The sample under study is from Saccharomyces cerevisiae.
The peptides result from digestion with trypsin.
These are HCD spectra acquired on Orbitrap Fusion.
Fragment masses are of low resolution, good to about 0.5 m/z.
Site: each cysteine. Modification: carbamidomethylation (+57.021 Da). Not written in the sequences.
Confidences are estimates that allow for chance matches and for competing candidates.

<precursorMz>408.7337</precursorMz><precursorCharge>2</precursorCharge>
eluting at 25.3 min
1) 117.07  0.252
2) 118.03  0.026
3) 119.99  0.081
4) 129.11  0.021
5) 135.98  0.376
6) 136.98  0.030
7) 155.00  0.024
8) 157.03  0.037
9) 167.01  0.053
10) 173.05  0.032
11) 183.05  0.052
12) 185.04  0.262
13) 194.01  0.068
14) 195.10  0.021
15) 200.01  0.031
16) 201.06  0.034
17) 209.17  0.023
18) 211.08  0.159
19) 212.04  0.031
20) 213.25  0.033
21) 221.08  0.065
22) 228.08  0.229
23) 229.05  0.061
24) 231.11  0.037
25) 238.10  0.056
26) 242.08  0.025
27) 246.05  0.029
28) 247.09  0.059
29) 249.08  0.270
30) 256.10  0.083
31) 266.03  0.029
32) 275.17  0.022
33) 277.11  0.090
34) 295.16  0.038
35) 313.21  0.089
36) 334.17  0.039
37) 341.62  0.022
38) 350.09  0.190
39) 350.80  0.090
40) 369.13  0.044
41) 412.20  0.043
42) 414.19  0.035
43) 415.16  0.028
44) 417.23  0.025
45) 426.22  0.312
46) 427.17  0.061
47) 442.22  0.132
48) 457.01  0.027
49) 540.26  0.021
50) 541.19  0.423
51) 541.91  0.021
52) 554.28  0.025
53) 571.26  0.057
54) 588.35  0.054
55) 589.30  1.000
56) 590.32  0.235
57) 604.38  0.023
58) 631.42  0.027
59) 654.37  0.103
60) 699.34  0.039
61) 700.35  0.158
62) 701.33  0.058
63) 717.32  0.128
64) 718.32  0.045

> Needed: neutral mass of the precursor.
815.453 Da = 2 × (m/z − 1.00728).

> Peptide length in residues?
It has 7 residues.

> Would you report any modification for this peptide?
Yes. On the peptide: a heavy SILAC label on R7.

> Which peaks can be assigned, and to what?
* 135.98 = immonium Y
* 185.04 = y1+
* 200.01 = a2+
* 211.08 = b2-NH3+
* 228.08 = b2+
* 238.10 = y2-H2O+
* 256.10 = y2+
* 369.13 = y3+
* 426.22 = y4+
* 427.17 = y4+ iso1
* 589.30 = y5+
* 590.32 = y5+ iso1
* 699.34 = y6-H2O+
* 700.35 = y6-NH3+
* 701.33 = y6-NH3+ iso1
* 717.32 = y6+
* 718.32 = y6+ iso1

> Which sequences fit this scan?
VQYGLAR[Label:13C(6)15N(4)] (firm, 99%)

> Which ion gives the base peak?
m/z 589.30 = y5+; the last 5 residues (YGLAR), charge 1+.

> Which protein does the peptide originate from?
Actin-binding protein (ABP1, P15891), residues 64 to 70.

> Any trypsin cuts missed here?
No missed sites.

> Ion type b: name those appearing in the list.
b2.